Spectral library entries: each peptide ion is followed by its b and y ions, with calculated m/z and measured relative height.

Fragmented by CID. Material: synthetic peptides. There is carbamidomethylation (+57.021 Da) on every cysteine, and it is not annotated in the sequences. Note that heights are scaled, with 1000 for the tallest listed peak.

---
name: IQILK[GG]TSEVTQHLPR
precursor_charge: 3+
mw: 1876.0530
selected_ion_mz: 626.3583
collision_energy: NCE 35
mzs: [242.150, 261.661, 272.172, 355.234, 355.732, 376.214, 385.256, 425.748, 468.318, 490.270, 522.315, 533.786, 563.827, 584.309, 614.351, 650.373, 705.378, 710.456, 746.910, 751.421, 761.920, 803.452, 811.504, 818.462, 850.489, 851.978, 882.492]
intensities: [90, 10, 30, 40, 10, 20, 30, 30, 10, 10, 40, 30, 30, 90, 170, 20, 110, 20, 20, 40, 330, 30, 10, 1000, 10, 20, 70]
ann: ["b2", "y4 2+", "y2", "b3", "b5 2+", "y6 2+", "y3", "y7 2+", "b4", "y8 2+", "y4", "y9 2+", "b9 2+", "y10 2+", "b10 2+", "y5", "y11 2+", "b5", "b12 2+", "y6", "y12 2+", "b13 2+", "b6", "y13 2+", "y7", "b14 2+", "y14 2+"]

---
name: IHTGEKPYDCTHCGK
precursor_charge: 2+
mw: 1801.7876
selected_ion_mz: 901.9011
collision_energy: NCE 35
mzs: [251.150, 352.198, 364.165, 501.224, 520.700, 521.254, 538.262, 602.271, 633.274, 666.357, 697.795, 720.322, 726.306, 762.302, 763.410, 776.830, 800.338, 828.848, 845.359, 877.329, 926.473, 1040.392, 1041.500, 1137.445, 1201.531, 1265.540, 1302.578, 1394.583, 1439.637, 1451.604, 1552.652, 1599.668]
intensities: [20, 70, 120, 80, 100, 30, 190, 60, 30, 220, 10, 40, 30, 510, 140, 520, 220, 170, 210, 90, 50, 40, 420, 1000, 40, 180, 50, 20, 110, 160, 200, 20]
ann: ["b2", "b3", "y3", "y4", "y8 2+", "b9 2+", "b5", "y5", "y10 2+", "b6", "y11 2+", "b12 2+", "y12 2+", "y6", "b7", "y13 2+", "b13 2+", "b14 2+", "y14 2+", "y7", "b8", "y8", "b9", "y9", "b10", "y10", "b11", "y11", "b12", "y12", "y13", "b13"]